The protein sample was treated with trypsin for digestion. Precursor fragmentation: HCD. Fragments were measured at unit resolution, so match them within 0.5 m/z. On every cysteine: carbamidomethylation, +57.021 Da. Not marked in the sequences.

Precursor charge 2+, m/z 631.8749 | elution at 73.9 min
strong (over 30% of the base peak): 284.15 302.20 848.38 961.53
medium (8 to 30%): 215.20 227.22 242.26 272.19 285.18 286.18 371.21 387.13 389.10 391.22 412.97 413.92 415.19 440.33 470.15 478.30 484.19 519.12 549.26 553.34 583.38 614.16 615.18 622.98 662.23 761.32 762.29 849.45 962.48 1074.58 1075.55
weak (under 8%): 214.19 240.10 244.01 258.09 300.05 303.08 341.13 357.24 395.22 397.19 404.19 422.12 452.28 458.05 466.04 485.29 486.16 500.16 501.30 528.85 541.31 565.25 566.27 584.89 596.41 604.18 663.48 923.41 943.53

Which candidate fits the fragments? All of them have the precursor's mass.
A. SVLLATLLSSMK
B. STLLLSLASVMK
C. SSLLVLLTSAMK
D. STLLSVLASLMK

D, sequence STLLSVLASLMK.

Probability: 0.99
Annotation: 391.22 = y3 +LMK, 478.30 = y4 +S, 549.26 = y5 +A, 662.23 = y6 +L, 761.32 = y7 +V, 848.38 = y8 +S, 961.53 = y9 +L, 1074.58 = y10 +L, 302.20 = b3 +STL, 415.19 = b4 +L, 943.53 = y9-H2O, 284.15 = b3-H2O, 397.19 = b4-H2O, 484.19 = b5-H2O, 583.38 = b6-H2O, 387.13 = a4, 622.98 = precursor-H2O++, 762.29 = y7 isotope, 849.45 = y8 isotope, 962.48 = y9 isotope, 1075.55 = y10 isotope